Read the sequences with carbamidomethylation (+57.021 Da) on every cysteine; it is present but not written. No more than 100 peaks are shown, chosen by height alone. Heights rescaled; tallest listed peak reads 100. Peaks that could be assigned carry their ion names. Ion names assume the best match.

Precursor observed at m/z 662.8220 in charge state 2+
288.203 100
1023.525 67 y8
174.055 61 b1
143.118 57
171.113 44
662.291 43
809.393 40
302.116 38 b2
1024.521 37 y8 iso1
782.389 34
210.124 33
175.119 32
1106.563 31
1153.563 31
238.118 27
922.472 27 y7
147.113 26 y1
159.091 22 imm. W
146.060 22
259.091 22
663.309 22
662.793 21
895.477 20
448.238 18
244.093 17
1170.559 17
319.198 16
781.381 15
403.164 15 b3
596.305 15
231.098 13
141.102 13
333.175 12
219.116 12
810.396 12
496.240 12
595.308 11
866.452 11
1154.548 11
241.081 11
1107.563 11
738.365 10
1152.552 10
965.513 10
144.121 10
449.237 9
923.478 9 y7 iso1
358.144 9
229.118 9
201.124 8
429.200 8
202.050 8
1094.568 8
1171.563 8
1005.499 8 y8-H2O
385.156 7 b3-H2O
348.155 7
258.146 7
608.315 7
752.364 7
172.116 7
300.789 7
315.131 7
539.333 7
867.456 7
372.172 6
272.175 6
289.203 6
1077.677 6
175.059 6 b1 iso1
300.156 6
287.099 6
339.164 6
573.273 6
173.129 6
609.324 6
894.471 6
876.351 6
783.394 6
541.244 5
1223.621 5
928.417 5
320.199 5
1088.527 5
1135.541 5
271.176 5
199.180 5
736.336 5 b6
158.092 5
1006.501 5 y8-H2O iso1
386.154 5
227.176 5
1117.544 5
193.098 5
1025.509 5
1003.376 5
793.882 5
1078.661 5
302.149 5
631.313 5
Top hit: (ac)-MQTFVSQQWK, 98%
Theoretical neutral mass: 1323.6282 Da
Mass error: +1.0 ppm
Share of listed intensity explained: 23%
Bonds covered: 5 of 9
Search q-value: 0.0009
Species: Rattus norvegicus
Measured neutral mass: 1323.629 Da
Residues whose order the peaks leave open: F4-S6, Q7-W9

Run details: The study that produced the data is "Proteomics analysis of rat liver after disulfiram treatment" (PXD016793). organism=Rattus norvegicus. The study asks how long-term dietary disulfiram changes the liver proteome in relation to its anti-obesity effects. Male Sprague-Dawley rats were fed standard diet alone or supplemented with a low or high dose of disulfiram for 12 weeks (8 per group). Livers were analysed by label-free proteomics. Experimental condition: strain: Sprague-Dawley; material: liver; treatment: none (standard diet alone); dose: 0 mg/kg body weight; medium: standard diet; time: 12 weeks. For digestion, trypsin was used. The instrument was Q Exactive, and the fragmentation method was HCD.